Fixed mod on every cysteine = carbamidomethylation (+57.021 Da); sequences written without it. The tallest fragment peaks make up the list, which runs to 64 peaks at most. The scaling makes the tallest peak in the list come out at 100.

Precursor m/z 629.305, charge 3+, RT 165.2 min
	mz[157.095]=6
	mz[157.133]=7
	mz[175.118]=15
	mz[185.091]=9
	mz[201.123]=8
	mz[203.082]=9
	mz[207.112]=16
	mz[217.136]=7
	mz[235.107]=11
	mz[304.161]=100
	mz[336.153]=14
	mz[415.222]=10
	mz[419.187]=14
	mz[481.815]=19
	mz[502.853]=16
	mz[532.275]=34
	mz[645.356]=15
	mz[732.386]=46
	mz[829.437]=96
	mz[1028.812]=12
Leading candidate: YATYAMLAGDPSILDER
Probability correct: 0.99
Formula: C83H128N20O28S
Explained intensity: 87%
Bonds covered: 9 of 16
Precursor neutral mass: 1884.893 Da
Order taken from the database: Y1-A2, Y4-D10
Peak annotations:
- 157.095: int. PS-CO
- 175.118: y1
- 185.091: int. PS
- 201.123: int. SI
- 203.082: int. AM
- 207.112: a2
- 235.107: b2
- 304.161: y2
- 336.153: b3
- 415.222: y7^2
- 419.187: y3
- 532.275: y4
- 645.356: y5
- 732.386: y6
- 829.437: y7

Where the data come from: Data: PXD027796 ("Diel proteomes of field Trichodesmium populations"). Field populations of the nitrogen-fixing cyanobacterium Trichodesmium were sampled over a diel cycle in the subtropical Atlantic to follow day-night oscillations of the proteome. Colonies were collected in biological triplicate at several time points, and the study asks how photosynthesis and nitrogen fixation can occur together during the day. Experimental condition: organism: Trichodesmium; material: colonies of mixed morphology; setting: open ocean surface, subtropical Atlantic; extract: SDS protein extract, tryptic digest. Proteins were subjected to digestion with trypsin. The mass spectrometer was Q Exactive HF.